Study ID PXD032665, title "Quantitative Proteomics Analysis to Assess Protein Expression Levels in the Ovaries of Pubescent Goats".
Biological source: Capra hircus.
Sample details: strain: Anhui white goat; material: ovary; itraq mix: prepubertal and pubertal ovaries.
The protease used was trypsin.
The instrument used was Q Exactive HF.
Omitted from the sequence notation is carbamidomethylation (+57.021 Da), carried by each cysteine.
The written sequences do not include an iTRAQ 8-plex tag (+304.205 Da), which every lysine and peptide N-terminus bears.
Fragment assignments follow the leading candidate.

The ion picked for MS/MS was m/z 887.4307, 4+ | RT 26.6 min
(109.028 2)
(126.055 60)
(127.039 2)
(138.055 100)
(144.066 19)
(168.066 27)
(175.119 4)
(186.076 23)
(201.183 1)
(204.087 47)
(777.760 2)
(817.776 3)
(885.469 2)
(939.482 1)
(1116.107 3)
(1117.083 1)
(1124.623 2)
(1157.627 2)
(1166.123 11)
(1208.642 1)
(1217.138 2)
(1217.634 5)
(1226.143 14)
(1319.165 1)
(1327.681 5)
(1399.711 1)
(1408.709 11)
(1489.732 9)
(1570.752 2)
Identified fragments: nothing assigned
Proposed peptide: none found
Neutral mass: 3545.694 Da